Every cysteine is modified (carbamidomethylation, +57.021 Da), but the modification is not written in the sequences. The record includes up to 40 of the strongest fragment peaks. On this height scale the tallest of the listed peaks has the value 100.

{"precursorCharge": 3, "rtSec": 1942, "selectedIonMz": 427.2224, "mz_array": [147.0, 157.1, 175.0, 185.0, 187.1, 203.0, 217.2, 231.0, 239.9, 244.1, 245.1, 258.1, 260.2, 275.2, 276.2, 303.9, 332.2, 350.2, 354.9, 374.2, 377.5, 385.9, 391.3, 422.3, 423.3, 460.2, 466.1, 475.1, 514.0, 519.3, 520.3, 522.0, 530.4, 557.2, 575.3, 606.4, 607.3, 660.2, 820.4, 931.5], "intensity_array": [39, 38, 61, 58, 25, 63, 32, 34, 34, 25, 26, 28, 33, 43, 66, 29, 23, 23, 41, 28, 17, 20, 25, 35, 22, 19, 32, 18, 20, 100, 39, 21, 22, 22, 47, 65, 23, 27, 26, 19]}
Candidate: TTEQDVSPFKK
Match probability: 0.99
Formula: C56H90N14O20
Monoisotopic mass: 1278.6456 Da
Matched intensity: 59%
Cleavages seen: 9 of 10
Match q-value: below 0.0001
Taxon: Filifactor alocis
Residues whose order the peaks leave open: none
Fragment assignments: 147.0 [y1], 275.2 [y2], 422.3 [y3], 519.3 [y4], 260.2 [y4^2+], 606.4 [y5], 303.9 [y5^2+], 820.4 [y7], 475.1 [y8^2+], 203.0 [b2], 332.2 [b3], 460.2 [b4], 575.3 [b5], 258.1 [y2-17], 931.5 [y8-17], 530.4 [y9-18^2+], 185.0 [b2-18], 557.2 [b5-18], 175.0 [a2], 520.3 [y4 isotope], 607.3 [y5 isotope]

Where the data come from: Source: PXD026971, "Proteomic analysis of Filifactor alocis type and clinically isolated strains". The sample material stems from Filifactor alocis. For digestion, trypsin was used. The measurements used Orbitrap Fusion as the mass spectrometer and HCD for fragmentation. The fragment scans are low resolution (about ±0.5 m/z).